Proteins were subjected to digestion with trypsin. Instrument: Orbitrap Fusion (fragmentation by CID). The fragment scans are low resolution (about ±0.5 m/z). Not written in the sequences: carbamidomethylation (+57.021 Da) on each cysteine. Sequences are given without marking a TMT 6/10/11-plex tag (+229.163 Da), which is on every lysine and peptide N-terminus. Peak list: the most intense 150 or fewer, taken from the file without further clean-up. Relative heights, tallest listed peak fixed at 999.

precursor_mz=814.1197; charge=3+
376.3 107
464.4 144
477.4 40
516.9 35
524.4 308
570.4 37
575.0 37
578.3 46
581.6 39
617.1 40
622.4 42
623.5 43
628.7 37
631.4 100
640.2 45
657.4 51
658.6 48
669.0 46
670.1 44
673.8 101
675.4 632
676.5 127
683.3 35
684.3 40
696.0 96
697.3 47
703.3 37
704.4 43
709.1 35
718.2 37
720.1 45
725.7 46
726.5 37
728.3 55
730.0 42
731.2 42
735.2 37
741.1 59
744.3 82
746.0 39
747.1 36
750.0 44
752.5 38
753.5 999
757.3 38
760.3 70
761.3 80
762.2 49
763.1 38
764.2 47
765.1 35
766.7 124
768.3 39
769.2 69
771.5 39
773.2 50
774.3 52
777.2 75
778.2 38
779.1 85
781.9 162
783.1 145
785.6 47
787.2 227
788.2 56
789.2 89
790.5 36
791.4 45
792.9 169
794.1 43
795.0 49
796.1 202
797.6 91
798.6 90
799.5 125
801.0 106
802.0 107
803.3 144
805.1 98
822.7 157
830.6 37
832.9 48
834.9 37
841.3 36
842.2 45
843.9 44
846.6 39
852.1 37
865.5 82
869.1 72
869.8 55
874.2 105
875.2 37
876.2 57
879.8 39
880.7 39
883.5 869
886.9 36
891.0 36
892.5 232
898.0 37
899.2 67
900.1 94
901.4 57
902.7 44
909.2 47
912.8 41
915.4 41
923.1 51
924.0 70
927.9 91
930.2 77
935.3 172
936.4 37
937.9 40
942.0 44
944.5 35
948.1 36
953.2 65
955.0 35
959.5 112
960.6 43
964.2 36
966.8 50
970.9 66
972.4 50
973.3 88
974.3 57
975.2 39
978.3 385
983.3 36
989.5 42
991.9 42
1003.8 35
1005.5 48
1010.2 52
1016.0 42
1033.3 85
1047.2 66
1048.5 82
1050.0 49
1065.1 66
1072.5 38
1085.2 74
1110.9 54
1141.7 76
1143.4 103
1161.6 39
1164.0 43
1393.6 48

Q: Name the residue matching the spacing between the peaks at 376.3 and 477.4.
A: The spacing comes out at 101.1. That corresponds to threonine (T), residue mass 101.0.

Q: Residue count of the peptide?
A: Number of residues: 15.

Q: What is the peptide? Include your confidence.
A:
  DEKTDTLEDLFPTTK: 99%

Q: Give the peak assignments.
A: b_9²⁺ at 753.5, b_11²⁺ at 883.5, y_4 at 675.4, b_5²⁺ at 524.4, y_5 at 822.7, y_4 13C at 676.5, y_1 at 376.3, b_10-H2O²⁺ at 801.0, b_7²⁺ at 631.4, b_8²⁺ at 696.0, b_14²⁺ at 1033.3, y_14²⁺ at 1048.5, y_3 at 578.3, y_2 at 477.4

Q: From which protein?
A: X-ray repair cross-complementing protein 5 (XRCC5, P13010), residues 467 to 481.

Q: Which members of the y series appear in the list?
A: y1, y2, y3, y4, y5 and y14.

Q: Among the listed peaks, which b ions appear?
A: b5, b7, b8, b9, b11 and b14.

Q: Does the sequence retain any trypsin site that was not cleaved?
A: Yes; the enzyme missed 1, after K3.